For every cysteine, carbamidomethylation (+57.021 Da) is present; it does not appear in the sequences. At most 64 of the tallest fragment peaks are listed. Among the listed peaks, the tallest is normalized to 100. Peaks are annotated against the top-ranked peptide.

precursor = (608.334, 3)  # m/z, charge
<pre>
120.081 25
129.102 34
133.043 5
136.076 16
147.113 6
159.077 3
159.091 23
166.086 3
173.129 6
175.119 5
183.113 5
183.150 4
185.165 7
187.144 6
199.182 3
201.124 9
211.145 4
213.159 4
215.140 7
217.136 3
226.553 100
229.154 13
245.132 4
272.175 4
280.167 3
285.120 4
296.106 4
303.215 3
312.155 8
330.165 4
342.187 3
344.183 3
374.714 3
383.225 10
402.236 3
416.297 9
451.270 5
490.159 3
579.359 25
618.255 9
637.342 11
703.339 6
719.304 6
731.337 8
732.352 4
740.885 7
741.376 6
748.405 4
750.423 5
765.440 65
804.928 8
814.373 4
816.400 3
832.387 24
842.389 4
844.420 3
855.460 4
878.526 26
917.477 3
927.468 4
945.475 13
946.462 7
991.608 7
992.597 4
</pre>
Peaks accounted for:
y1 147.113
y2 303.215
y3 416.297
y4 579.359
y5 765.440
y5²⁺ 383.225
y6 878.526
y7 991.608
y12²⁺ 740.885
y13²⁺ 804.928
y14²⁺ 855.460
b2 215.140
b7 703.339
b8 832.387
b9 945.475
y1-H2O 129.102
y5-NH3 748.405
y5-NH3²⁺ 374.714
b8-H2O 814.373
b9-H2O 927.468
a2 187.144
a9 917.477
imm(Y) 136.076
imm(W) 159.091
What it could be:
1. LTKDGGMEIIWYLRK 0.50
2. LTKDGGMEIIWYIRK 0.50
These differ only by I and L, which have the same mass.
Observed mass: 1821.980 Da

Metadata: Species sampled: Fervidobacterium changbaicum. Sample details: strain: CBS-1; genome: CP026721. The protease here was trypsin. Data were collected on Orbitrap Exploris 480.